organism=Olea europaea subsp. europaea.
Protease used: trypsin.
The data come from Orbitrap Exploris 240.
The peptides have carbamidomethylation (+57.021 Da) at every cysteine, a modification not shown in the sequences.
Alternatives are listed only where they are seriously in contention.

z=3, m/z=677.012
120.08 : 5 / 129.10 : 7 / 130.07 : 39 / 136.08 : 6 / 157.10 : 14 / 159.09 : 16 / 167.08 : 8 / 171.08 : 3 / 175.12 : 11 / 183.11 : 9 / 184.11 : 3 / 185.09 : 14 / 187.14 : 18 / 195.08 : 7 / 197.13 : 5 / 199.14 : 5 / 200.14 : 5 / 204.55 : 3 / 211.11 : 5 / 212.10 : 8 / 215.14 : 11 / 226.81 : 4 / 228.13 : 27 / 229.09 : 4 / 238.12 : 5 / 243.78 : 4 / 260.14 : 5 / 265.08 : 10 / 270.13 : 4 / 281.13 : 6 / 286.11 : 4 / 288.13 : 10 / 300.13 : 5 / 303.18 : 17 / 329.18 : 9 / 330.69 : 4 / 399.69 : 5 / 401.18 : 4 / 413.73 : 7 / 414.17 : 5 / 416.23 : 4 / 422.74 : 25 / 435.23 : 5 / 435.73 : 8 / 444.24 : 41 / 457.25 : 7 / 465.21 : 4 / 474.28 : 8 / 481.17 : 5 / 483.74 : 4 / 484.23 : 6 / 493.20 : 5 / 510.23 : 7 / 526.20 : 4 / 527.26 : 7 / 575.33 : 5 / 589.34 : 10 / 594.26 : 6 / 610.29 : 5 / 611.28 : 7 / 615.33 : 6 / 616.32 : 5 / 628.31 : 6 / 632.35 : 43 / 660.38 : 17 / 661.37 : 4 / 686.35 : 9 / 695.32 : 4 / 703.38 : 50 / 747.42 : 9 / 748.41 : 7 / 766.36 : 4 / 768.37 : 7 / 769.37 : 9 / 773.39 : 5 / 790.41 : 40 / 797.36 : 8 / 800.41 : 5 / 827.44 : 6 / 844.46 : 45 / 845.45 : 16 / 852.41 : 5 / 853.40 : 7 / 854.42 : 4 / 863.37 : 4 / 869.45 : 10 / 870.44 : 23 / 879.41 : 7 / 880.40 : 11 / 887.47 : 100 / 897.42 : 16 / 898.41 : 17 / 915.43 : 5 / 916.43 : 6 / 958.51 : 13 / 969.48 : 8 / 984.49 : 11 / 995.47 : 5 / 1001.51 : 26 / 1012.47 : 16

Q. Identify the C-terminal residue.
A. R, that is, arginine.

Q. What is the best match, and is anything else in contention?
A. {"LNNGQTWTINPSAGTK[Carbamyl]GAR": "strong"}

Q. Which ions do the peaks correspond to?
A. int PS-CO = 157.10, immonium W = 159.09, int PS-H2O = 167.08, y1 = 175.12, int NP-CO = 184.11, int PS = 185.09, int TI-CO = 187.14, int TI-H2O = 197.13, a2 = 200.14, b2-NH3 = 211.11, int NP = 212.10, int TI = 215.14, b2 = 228.13, int NN = 229.09, int TW-CO = 260.14, int TW-H2O = 270.13, int NNG = 286.11, int TW = 288.13, int NGQ = 300.13, y3 = 303.18, int TIN = 329.18, int NGQT = 401.18, int NNGQ = 414.17, y9-H2O(2+) = 435.23, y9-NH3(2+) = 435.73, y9(2+) = 444.24, y4-NH3 = 457.25, y4 = 474.28, b5-NH3 = 510.23, b5 = 527.26, y5 = 575.33, b6-H2O = 610.29, b6-NH3 = 611.28, y6-NH3 = 615.33, b6 = 628.31, y6 = 632.35, y7-NH3 = 686.35, y7 = 703.38, y8-NH3 = 773.39, y8 = 790.41, b7-NH3 = 797.36, y9-H2O = 869.45, y9-NH3 = 870.44, y9 = 887.47, b8-H2O = 897.42, b8-NH3 = 898.41, b8 = 915.43, b8 isotope = 916.43, y10-NH3 = 984.49, y10 = 1001.51

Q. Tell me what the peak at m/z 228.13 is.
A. The ion observed at m/z 228.13 is b2. It represents the first 2 residues (LN), charge 1+.

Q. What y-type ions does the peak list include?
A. y1, y3, y4, y5, y6, y7, y8, y9 and y10.

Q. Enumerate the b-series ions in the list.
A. b2, b5, b6 and b8.

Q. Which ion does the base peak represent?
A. Peak m/z 887.47 -> y9: the last 9 residues (PSAGTKGAR), charge 1+.